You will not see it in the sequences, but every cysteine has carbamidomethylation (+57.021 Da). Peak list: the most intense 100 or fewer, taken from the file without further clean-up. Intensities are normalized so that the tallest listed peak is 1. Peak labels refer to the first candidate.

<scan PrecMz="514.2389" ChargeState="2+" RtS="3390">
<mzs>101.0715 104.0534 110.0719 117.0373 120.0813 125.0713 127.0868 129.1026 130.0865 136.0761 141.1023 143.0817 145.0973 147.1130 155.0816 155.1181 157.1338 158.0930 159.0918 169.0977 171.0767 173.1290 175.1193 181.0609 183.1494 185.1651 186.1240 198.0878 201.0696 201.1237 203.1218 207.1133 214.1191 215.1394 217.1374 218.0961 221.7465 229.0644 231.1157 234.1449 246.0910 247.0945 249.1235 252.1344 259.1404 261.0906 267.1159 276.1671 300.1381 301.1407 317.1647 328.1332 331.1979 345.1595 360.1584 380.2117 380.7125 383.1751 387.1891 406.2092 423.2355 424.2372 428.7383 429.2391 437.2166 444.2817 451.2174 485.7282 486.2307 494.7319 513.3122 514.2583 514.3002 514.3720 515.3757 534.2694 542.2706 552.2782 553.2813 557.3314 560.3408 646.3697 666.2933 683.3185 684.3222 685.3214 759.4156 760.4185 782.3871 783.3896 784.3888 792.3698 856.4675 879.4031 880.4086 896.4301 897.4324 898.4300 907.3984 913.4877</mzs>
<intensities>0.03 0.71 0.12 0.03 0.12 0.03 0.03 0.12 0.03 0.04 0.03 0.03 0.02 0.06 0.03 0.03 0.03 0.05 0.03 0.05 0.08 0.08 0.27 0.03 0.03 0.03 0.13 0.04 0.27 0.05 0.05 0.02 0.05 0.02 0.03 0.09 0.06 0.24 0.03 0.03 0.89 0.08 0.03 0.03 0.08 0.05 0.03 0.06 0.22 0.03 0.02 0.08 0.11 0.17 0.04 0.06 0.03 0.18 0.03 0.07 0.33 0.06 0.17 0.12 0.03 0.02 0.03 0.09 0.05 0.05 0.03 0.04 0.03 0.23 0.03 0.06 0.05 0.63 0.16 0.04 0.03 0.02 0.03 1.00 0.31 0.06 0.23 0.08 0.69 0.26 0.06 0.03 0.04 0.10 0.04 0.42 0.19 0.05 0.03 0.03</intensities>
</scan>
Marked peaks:
- 175.1193: y1+
- 276.1671: y2+
- 423.2355: y3+
- 552.2782: y4+
- 683.3185: y5+
- 782.3871: y6+
- 896.4301: y7+
- 246.0910: b2+
- 345.1595: b3+
- 158.0930: y1-NH3+
- 259.1404: y2-NH3+
- 406.2092: y3-NH3+
- 534.2694: y4-H2O+
- 666.2933: y5-NH3+
- 879.4031: y7-NH3+
- 229.0644: b2-NH3+
- 328.1332: b3-NH3+
- 218.0961: a2+
- 317.1647: a3+
- 186.1240: int(NV-CO)
- 203.1218: int(VM-CO)
- 214.1191: int(NV)
- 231.1157: int(VM)
- 249.1235: int(FT)
- 261.0906: int(ME)
- 360.1584: int(VME)
- 104.0534: Imm-M
- 120.0813: Imm-F
- 247.0945: b2+ isotope
- 424.2372: y3+ isotope
- 553.2813: y4+ isotope
- 684.3222: y5+ isotope
- 685.3214: y5+ 2nd isotope
- 783.3896: y6+ isotope
- 784.3888: y6+ 2nd isotope
- 880.4086: y7-NH3+ isotope
- 897.4324: y7+ isotope
- 898.4300: y7+ 2nd isotope
Peptide: MNVMEFTR
ID confidence: 99%
Formula: C43H70N12O13S2
Calculated mass: 1026.4627 Da
Explained intensity: 67%
Protein: Myosin-10 (MYH10, P35580)
Protein's organism: Homo sapiens
Observed mass: 1026.463 Da
Order taken from the database: none

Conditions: The sample was prepared from Homo sapiens. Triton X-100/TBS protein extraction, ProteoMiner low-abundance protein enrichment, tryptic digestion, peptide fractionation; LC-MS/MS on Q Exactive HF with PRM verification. The peptide ions were fragmented by HCD.